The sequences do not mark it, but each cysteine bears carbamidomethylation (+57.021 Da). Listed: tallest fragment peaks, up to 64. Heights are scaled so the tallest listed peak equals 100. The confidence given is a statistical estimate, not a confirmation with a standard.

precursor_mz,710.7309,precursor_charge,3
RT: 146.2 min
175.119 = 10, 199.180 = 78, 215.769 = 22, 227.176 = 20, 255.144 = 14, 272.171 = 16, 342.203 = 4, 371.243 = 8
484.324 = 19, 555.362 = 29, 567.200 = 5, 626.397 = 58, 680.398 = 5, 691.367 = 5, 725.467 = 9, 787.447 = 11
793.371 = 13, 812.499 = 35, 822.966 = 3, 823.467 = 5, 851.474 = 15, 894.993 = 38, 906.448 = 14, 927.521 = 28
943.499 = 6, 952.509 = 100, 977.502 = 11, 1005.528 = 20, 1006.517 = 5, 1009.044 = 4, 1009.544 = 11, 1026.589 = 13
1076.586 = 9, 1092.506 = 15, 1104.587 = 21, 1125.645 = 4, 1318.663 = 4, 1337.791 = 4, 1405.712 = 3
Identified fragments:
175.12  y1
272.17  y2
371.24  y3
484.32  y4
555.36  y5
626.40  y6
725.47  y7
812.50  y8
927.52  y9
1026.59  y10
1125.65  y11
1337.79  y13
787.45  y15++
822.97  y16++
851.47  y17++
894.99  y18++
952.51  y19++
1009.04  y20++
227.18  b2
342.20  b3
793.37  b8
906.45  b9
1005.53  b10
1104.59  b11
1318.66  b13
1405.71  b14
255.14  y2-NH3
943.50  y19-H2O++
199.18  a2
823.47  y16++ isotope
Interpretation: LIDSGAVDLVVVDSVAALVPR plus a sodium ion in place of a proton (+21.982 Da), site not determined 90%
From protein: Protein RecA (recA, P27624) | Protein positions: 145-165 | Measured neutral mass: 2129.171 Da

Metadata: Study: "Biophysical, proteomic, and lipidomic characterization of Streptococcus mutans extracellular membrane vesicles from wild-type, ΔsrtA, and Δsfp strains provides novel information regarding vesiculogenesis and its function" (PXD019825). The sample is from Streptococcus mutans serotype C. Sample details: material: cytoplasmic membrane; medium: Terleckyj defined medium; genotype: srtA deletion. Digestion enzyme: trypsin. Run on Q Exactive HF.